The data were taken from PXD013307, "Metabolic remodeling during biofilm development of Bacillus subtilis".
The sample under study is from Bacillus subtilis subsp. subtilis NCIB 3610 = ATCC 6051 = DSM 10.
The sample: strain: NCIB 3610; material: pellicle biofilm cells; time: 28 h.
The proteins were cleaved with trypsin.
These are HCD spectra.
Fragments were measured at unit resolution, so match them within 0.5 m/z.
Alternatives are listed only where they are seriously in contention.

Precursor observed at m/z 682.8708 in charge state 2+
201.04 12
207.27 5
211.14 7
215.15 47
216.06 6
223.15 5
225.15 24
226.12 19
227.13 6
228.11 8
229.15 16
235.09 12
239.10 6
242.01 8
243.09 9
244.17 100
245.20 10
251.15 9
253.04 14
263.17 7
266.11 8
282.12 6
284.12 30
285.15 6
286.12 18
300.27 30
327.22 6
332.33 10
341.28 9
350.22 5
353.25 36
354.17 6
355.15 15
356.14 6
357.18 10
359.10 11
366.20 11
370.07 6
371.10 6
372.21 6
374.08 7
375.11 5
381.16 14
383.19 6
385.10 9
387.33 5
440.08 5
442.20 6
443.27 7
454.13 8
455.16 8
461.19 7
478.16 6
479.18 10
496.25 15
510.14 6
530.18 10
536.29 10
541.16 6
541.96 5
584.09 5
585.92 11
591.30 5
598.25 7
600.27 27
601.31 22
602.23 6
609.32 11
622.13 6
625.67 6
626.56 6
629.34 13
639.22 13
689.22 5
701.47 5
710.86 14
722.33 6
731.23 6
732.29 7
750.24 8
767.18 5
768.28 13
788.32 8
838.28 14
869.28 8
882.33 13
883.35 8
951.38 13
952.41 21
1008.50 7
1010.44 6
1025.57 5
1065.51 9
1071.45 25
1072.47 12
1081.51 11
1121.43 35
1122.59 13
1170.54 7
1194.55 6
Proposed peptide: LGLAQC[Carbamidomethyl]LLHDPK
Reliability: very strong, 99%
PTMs: carbamidomethylation on C6
Elemental formula: C60H101N17O17S
Calculated monoisotopic mass: 1363.7282 Da
Precursor error: -0.8 ppm
Share of listed intensity explained: 28%
Bond coverage: 9 of 11
Organism: Bacillus subtilis
Fragment assignments: y2 244.17, b3-H2O 266.11, b3 284.12, a4 327.22, b4 355.15, y3 359.10, y4-H2O 478.16, y4-NH3 479.18, y4 496.25, y5-H2O 591.30, y5 609.32, y6 722.33, b8 869.28, y7 882.33, y7 M+1 883.35, y8 1010.44, y9 1081.51, b10 1121.43, b10 M+1 1122.59, y10 1194.55